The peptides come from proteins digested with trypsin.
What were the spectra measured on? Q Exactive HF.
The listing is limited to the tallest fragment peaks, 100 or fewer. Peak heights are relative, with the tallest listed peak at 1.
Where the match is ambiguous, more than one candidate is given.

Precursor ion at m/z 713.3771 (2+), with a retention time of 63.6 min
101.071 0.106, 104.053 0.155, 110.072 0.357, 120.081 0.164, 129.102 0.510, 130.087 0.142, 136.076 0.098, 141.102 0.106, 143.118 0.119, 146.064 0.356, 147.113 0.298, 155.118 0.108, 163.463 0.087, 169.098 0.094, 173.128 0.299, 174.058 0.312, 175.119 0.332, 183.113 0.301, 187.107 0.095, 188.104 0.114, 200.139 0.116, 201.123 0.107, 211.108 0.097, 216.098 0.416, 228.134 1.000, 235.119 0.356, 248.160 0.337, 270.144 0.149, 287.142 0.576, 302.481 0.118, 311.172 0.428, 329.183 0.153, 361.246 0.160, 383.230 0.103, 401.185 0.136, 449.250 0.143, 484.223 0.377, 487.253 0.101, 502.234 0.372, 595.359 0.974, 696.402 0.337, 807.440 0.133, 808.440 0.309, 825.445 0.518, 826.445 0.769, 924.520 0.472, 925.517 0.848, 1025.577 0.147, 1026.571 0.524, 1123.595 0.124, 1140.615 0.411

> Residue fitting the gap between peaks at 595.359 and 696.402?
Taking the difference yields 101.043, in agreement with threonine (T), residue mass 101.048.

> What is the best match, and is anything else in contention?
[Acetyl]-MLNTVETPHLTK
Probability: 99%

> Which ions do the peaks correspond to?
104.05 imm(M), 110.07 imm(H), 129.10 y1-H2O, 130.09 y1-NH3, 146.06 a1, 147.11 y1, 173.13 int TV-CO, 174.06 b1, 183.11 int TV-H2O, 188.10 int NT-CO, 200.14 int LN-CO, 201.12 int TV, 216.10 int NT, 228.13 int LN, 235.12 int PH, 248.16 y2, 287.14 b2, 311.17 int LNT-H2O, 329.18 int LNT, 361.25 y3, 401.19 b3, 449.25 int TPHL, 484.22 b4-H2O, 502.23 b4, 595.36 y5, 696.40 y6, 807.44 y7-H2O, 825.45 y7, 924.52 y8, 1025.58 y9

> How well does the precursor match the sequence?
The m/z calculates to 713.3740, so the error is +4.4 ppm.

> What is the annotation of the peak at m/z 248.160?
The ion at m/z 248.160 is y2, corresponding to the last 2 residues (TK), charge 1+.